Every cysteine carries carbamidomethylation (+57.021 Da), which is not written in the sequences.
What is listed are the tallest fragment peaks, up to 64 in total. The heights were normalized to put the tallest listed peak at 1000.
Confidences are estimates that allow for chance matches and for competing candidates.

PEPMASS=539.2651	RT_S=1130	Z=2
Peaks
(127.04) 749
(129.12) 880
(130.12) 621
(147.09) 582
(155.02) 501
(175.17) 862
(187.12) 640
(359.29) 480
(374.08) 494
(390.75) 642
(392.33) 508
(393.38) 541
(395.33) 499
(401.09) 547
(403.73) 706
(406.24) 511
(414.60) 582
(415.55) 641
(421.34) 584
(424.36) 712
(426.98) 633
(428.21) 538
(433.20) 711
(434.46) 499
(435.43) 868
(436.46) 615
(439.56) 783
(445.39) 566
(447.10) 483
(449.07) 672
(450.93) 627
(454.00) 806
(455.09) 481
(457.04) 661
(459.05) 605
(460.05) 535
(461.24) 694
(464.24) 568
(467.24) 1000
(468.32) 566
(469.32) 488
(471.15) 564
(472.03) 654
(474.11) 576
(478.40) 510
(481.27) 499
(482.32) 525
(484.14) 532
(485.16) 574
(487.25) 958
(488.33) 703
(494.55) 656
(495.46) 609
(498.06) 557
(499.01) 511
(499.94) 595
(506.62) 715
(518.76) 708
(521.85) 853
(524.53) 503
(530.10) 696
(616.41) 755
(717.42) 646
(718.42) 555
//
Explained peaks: 175.17 is y1 +R, 359.29 is y3 +LA, 616.41 is y5 +QE, 717.42 is y6 +T, 187.12 is b2 +AD, 530.10 is precursor-H2O 2+
Candidate: ADSSTQELAR
ID confidence: fairly high, 90%
Alternatives: none close
Modified residues: none
Precursor mass error: +5.4 ppm
Protein match: Synaptopodin 2-like protein (SYNPO2L, Q9H987)
Species: Homo sapiens
Observed mass: 1076.516 Da
Residues the ladder does not order: A1-D2, Q6-E7, L8-A9

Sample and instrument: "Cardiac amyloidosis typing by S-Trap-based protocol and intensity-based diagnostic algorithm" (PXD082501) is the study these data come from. Species: Homo sapiens. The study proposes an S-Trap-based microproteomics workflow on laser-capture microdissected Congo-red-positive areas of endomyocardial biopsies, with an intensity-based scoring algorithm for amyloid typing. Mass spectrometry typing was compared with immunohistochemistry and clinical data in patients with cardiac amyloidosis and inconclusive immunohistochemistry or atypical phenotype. Conditions of this sample: material: endomyocardial biopsy, amyloid-rich microdissected area; clinical group: cardiac amyloidosis; extract: S-Trap tryptic digest. Digested with trypsin. The peptide ions were fragmented by HCD; the mass spectrometer was Orbitrap Fusion. MS2 resolution: low (0.5 m/z tolerance).